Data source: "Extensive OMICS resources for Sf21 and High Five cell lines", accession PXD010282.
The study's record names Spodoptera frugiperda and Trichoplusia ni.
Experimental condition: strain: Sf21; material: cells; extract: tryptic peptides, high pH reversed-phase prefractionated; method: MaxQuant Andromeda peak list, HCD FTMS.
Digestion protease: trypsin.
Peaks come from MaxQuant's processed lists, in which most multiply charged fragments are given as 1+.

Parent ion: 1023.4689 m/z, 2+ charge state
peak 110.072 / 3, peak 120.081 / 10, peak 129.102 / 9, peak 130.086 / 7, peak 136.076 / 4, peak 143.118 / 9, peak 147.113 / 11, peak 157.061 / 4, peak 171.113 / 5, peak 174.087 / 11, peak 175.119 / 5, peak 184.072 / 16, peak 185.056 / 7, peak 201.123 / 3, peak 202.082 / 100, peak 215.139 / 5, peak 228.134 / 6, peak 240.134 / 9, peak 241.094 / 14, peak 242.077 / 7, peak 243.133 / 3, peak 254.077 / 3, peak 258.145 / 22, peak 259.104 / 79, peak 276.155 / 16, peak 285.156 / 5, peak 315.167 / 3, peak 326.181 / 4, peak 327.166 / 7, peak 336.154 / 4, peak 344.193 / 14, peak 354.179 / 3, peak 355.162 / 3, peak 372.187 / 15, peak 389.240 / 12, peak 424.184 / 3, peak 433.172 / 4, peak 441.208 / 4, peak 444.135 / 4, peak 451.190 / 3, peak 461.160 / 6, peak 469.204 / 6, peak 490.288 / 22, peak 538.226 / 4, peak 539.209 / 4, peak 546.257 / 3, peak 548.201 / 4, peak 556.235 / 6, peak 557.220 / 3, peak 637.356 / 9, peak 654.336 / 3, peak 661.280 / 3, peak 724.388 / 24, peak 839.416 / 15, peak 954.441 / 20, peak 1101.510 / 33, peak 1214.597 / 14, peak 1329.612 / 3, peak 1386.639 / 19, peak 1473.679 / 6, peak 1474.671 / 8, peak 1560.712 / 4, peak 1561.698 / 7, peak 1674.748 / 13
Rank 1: NSGINSSGDIFDDSFTIEK
Probability: 50%
Alternatives: NSGINSSGDIFDDSFTLEK, 50%
Leucine and isoleucine cannot be told apart here.
Observed mass: 2044.923 Da
Peaks accounted for, taking the likeliest candidate: 202.082: b2, 259.104: b3, 1101.510: y9, 724.388: y6, 490.288: y4, 258.145: y2-H2O, 954.441: y8, 1386.639: y12, 276.155: y2, 184.072: b2-H2O, 839.416: y7, 372.187: b4, 344.193: a4, 241.094: b3-H2O, 1214.597: y10, 1674.748: y15, 389.240: y3, 147.113: y1, 174.087: a2, 120.081: imm F, 129.102: y1-H2O, 143.118: int(GI-CO), 637.356: y5, 1474.671: y13 isotope, 130.086: y1-NH3, 242.077: b3-NH3, 185.056: b2-NH3, 1473.679: y13, 556.235: b6-NH3, 469.204: b5-NH3, 228.134: int(IN), 171.113: int(GI), 285.156: int(GIN), 215.139: int(TI), 1560.712: y14, 336.154: int(SFT), 355.162: b4-NH3, 243.133: int(IE), 354.179: b4-H2O, 315.167: int(INS), 1329.612: y11